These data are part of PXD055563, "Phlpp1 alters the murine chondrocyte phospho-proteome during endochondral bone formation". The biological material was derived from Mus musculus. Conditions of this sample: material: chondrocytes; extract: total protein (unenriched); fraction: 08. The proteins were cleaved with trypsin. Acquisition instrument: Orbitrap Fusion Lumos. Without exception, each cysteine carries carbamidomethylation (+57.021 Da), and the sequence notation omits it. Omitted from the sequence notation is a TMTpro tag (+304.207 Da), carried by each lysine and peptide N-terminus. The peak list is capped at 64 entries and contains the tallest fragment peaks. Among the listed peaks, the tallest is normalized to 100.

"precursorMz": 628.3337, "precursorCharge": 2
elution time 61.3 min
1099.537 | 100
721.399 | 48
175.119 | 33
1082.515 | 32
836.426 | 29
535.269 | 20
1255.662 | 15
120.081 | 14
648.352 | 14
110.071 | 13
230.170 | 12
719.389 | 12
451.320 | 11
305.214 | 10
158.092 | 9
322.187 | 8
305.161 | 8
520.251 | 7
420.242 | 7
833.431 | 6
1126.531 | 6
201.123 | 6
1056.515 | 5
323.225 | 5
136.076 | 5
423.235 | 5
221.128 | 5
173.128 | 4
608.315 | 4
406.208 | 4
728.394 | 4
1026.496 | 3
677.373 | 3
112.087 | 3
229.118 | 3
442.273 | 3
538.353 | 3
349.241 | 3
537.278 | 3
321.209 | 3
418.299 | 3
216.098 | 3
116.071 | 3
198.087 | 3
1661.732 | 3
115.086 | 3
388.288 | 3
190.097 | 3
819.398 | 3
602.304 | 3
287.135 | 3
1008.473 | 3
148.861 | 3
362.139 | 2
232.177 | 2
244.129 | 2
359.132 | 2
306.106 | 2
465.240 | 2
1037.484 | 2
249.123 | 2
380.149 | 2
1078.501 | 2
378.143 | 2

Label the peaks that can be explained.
[(175.119, "y1"), (322.187, "y2"), (423.235, "y3"), (537.278, "y4"), (608.315, "y5"), (721.399, "y6"), (836.426, "y7"), (420.242, "b1"), (535.269, "b2"), (648.352, "b3"), (719.389, "b4"), (833.431, "b5"), (158.092, "y1-NH3"), (305.161, "y2-NH3"), (406.208, "y3-NH3"), (520.251, "y4-NH3"), (819.398, "y7-NH3"), (1255.662, "p"), (198.087, "internal NT-H2O"), (201.123, "internal DL-CO"), (216.098, "internal NT"), (221.128, "internal TF-CO"), (229.118, "internal DL"), (249.123, "internal TF"), (287.135, "internal ANT"), (112.087, "R-NH3 immonium"), (120.081, "F immonium"), (305.214, "whole tag")]

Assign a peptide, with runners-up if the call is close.
DDLANTFR 0.99

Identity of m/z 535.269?
You are looking at b2 at m/z 535.269, which corresponds to the first 2 residues (DD), charge 1+.